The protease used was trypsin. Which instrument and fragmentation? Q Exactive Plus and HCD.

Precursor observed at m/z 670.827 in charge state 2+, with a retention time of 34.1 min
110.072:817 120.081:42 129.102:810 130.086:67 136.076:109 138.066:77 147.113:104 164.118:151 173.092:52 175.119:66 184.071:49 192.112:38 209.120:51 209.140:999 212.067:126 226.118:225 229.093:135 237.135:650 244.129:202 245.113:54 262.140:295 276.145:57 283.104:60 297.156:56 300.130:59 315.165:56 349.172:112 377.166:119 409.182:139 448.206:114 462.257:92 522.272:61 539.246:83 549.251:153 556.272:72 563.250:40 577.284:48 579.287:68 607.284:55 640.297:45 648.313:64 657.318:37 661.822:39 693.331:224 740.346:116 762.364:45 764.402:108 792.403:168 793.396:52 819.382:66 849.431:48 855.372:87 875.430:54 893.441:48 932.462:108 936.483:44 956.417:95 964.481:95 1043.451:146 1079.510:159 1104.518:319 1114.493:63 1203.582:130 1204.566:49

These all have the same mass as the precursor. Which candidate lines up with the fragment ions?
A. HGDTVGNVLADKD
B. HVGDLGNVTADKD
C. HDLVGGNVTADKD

Answer: B
The b and y ions that match come to 7 for A, 19 for B and 15 for C.

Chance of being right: 99%
Annotation: 110.072 is immonium H | 173.092 is TA internal | 209.140 is a2 | 237.135 is b2 | 244.129 is y2-H2O | 245.113 is y2-NH3 | 262.140 is y2 | 276.145 is b3-H2O | 297.156 is NVT-H2O internal | 315.165 is NVT internal | 377.166 is y3 | 409.182 is b4 | 448.206 is y4 | 522.272 is b5 | 549.251 is y5 | 579.287 is b6 | 648.313 is y6 | 661.822 is parent-H2O²⁺ | 693.331 is b7 | 762.364 is y7 | 764.402 is a8 | 792.403 is b8 | 819.382 is y8 | 875.430 is b9-H2O | 893.441 is b9 | 932.462 is y9 | 936.483 is a10 | 964.481 is b10 | 1079.510 is b11 | 1104.518 is y11 | 1203.582 is y12